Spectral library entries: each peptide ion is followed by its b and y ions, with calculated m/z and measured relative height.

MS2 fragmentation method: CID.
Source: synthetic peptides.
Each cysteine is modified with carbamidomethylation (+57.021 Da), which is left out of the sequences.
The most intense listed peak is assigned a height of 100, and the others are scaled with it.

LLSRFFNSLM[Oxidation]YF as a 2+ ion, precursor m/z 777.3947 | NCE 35
(1225.640,100)[b_10] (694.855,73)[b_11²⁺] (1078.604,64)[b_9] (613.324,49)[b_10²⁺] (329.150,46)[y_2] (878.488,43)[b_7] (764.445,41)[b_6] (476.185,34)[y_3] (965.520,23)[b_8] (676.301,21)[y_5]
(664.311,14)[y_10²⁺] (589.269,12)[y_4] (617.377,12)[b_5] (1327.614,10)[y_10] (937.412,8)[y_7] (470.309,8)[b_4] (790.344,7)[y_6] (720.853,6)[y_11²⁺] (539.806,6)[b_9²⁺] (1084.481,6)[y_8]
(483.264,2)[b_8²⁺] (620.795,2)[y_9²⁺] (1240.582,2)[y_9] (1388.703,1)[b_11] (227.175,1)[b_2] (314.207,1)[b_3] (1440.698,1)[y_11]

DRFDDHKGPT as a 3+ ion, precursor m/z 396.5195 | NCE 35
(327.664,100)[y_6²⁺] (534.231,75)[b_4] (385.177,30)[y_7²⁺] (270.150,30)[y_5²⁺] (649.258,18)[b_5] (486.220,16)[b_8²⁺] (457.709,16)[b_7²⁺] (402.235,9)[y_4] (419.204,7)[b_3] (217.118,3)[y_2]
(539.294,2)[y_5] (325.132,2)[b_5²⁺] (274.140,2)[y_3] (272.135,2)[b_2] (786.317,2)[b_6] (120.066,2)[y_1] (654.321,1)[y_6] (267.619,1)[b_4²⁺] (201.621,1)[y_4²⁺] (769.348,1)[y_7]
(136.571,1)[b_2²⁺] (210.106,1)[b_3²⁺] (914.411,1)[b_7] (916.416,1)[y_8] (393.662,1)[b_6²⁺] (971.433,1)[b_8]

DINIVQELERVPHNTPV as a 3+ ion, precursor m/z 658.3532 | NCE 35
(872.971,100)[y_15²⁺] (759.407,72)[y_13²⁺] (879.960,49)[b_15²⁺] (605.825,21)[b_10²⁺] (815.949,20)[y_14²⁺] (709.873,17)[y_12²⁺] (343.161,10)[b_3] (456.245,10)[b_4] (215.139,7)[y_2] (229.118,6)[b_2]
(555.314,5)[b_5] (581.322,5)[y_10²⁺] (664.341,4)[y_6] (929.513,3)[y_16²⁺] (763.410,3)[y_7] (829.436,3)[b_14²⁺] (928.487,3)[b_16²⁺] (460.259,2)[y_8²⁺] (567.289,2)[y_5] (925.499,2)[b_8]
(316.187,1)[y_3] (683.372,1)[b_6] (812.415,1)[b_7] (430.230,1)[y_4] (1054.542,1)[b_9] (284.148,1)[y_5²⁺] (703.886,1)[b_12²⁺] (919.511,1)[y_8] (772.415,1)[b_13²⁺] (1309.711,1)[b_11]
(382.208,1)[y_7²⁺] (1210.643,1)[b_10] (1161.637,1)[y_10] (1048.553,1)[y_9]

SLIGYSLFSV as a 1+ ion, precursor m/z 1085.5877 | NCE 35
(881.477,100)[b_8] (968.509,83)[b_9] (734.408,39)[b_7] (885.472,35)[y_8] (772.388,32)[y_7] (621.324,15)[b_6] (534.292,14)[b_5] (552.303,14)[y_5] (715.366,7)[y_6] (352.187,5)[y_3]
(465.271,3)[y_4] (998.556,3)[y_9]

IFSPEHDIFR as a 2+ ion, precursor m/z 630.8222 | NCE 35
(500.746,100)[y_8²⁺] (457.230,61)[y_7²⁺] (913.453,45)[y_7] (1000.485,30)[y_8] (574.280,28)[y_9²⁺] (574.287,28)[b_5] (687.357,18)[y_5] (344.182,12)[y_5²⁺] (435.271,9)[y_3] (261.160,9)[b_2]
(348.192,8)[b_3] (550.298,8)[y_4] (826.373,6)[b_7] (413.690,6)[b_7²⁺] (816.400,5)[y_6] (408.704,5)[y_6²⁺] (322.187,4)[y_2] (356.177,4)[b_6²⁺] (711.346,3)[b_6] (939.457,3)[b_8]
(470.232,3)[b_8²⁺] (445.245,3)[b_4] (1086.526,2)[b_9] (1147.553,2)[y_9] (175.119,1)[y_1]

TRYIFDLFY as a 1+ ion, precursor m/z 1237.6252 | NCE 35
(796.399,100)[b_6] (1056.551,13)[b_8] (909.483,7)[b_7] (681.372,5)[b_5] (534.303,2)[b_4] (1136.578,2)[y_8] (421.219,1)[b_3] (704.329,1)[y_5] (442.234,1)[y_3] (980.476,1)[y_7]
(557.261,1)[y_4] (817.413,1)[y_6]

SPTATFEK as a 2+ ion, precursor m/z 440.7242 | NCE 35
(696.356,100)[y_6] (185.092,66)[b_2] (397.208,48)[y_7²⁺] (595.309,20)[y_5] (524.271,19)[y_4] (423.224,15)[y_3] (793.409,15)[y_7] (348.682,14)[y_6²⁺] (147.113,5)[y_1] (734.336,5)[b_7]
(357.177,4)[b_4] (605.293,3)[b_6] (458.225,3)[b_5] (286.140,3)[b_3] (276.155,2)[y_2] (298.158,1)[y_5²⁺]

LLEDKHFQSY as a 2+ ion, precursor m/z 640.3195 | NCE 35
(527.235,100)[y_8²⁺] (1053.464,66)[y_8] (549.783,63)[b_9²⁺] (583.777,62)[y_9²⁺] (506.267,48)[b_8²⁺] (883.467,42)[b_7] (924.421,33)[y_7] (1011.526,32)[b_8] (809.394,31)[y_6] (227.175,29)[b_2]
(681.299,21)[y_5] (269.113,21)[y_2] (471.245,16)[b_4] (397.172,9)[y_3] (544.240,9)[y_4] (356.218,8)[b_3] (599.340,8)[b_5] (462.714,5)[y_7²⁺] (736.399,4)[b_6] (405.201,4)[y_6²⁺]
(1166.548,3)[y_9] (442.237,3)[b_7²⁺] (182.081,2)[y_1] (1098.558,1)[b_9] (341.153,1)[y_5²⁺] (300.174,1)[b_5²⁺]

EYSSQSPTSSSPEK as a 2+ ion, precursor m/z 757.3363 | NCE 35
(919.437,100)[y_9] (832.405,85)[y_8] (460.222,26)[y_9²⁺] (460.240,26)[y_4] (1221.559,23)[y_12] (373.208,18)[y_3] (611.283,16)[y_12²⁺] (1134.527,15)[y_11] (595.236,14)[b_5] (547.272,13)[y_5]
(634.304,12)[y_6] (1047.495,12)[y_10] (682.268,9)[b_6] (567.767,9)[y_11²⁺] (1141.464,9)[b_11] (1054.432,6)[b_10] (735.352,4)[y_7] (524.251,3)[y_10²⁺] (380.145,3)[b_3] (967.400,3)[b_9]
(293.113,3)[b_2] (1367.560,3)[b_13] (880.368,2)[b_8] (692.815,2)[y_13²⁺] (467.177,1)[b_4] (276.155,1)[y_2] (779.321,1)[b_7] (1238.517,1)[b_12] (368.180,1)[y_7²⁺]

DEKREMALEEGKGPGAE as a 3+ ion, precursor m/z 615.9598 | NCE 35
(744.352,100)[y_8] (849.909,67)[b_16²⁺] (873.395,60)[y_9] (430.193,54)[y_5] (430.700,54)[b_7²⁺] (551.763,47)[b_9²⁺] (487.242,39)[b_8²⁺] (558.288,38)[y_6] (801.401,30)[y_15²⁺] (737.354,27)[y_14²⁺]
(860.393,23)[b_7] (373.172,22)[y_4] (708.843,21)[b_12²⁺] (973.477,18)[b_8] (986.479,16)[y_10] (814.391,13)[b_15²⁺] (529.262,12)[y_11²⁺] (529.273,12)[b_4] (789.356,11)[b_6] (594.782,10)[y_12²⁺]
(658.315,9)[b_5] (493.743,8)[y_10²⁺] (245.077,8)[b_2] (395.182,8)[b_6²⁺] (1102.520,8)[b_9] (644.796,7)[b_11²⁺] (785.880,6)[b_14²⁺] (1057.516,5)[y_11] (659.303,5)[y_13²⁺] (219.098,4)[y_2]
(1231.562,2)[b_10] (308.158,2)[y_7²⁺] (276.119,2)[y_3] (437.201,2)[y_9²⁺] (1188.557,1)[y_12] (187.090,1)[b_3²⁺] (265.140,1)[b_4²⁺] (615.310,1)[y_7] (1288.584,1)[b_11] (1416.679,1)[b_12]